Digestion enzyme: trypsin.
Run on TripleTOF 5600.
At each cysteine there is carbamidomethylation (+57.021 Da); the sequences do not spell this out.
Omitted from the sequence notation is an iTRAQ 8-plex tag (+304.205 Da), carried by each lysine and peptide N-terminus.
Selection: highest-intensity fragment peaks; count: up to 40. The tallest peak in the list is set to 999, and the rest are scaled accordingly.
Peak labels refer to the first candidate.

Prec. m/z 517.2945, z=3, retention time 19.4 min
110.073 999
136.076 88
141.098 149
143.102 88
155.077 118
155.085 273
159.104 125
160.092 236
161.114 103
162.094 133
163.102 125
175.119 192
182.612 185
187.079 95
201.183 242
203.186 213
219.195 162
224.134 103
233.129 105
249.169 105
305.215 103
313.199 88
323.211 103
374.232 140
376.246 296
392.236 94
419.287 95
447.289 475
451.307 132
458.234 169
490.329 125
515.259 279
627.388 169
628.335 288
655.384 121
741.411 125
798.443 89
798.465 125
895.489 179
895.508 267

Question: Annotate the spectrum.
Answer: {"175.12": "y1+ +R", "458.23": "y4+ +PAD", "515.26": "y5+ +G", "628.34": "y6+ +L", "741.41": "y7+ +L", "798.44": "y8+ +G", "895.51": "y9+ +P", "376.25": "b1+ +A", "447.29": "b2+ +A", "655.38": "b4+ +AH", "419.29": "a2+", "490.33": "a3+", "627.39": "a4+", "110.07": "Imm-H"}

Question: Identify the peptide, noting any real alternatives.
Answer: AAAHPGLLGPADR
Estimated confidence: confident
Also possible: none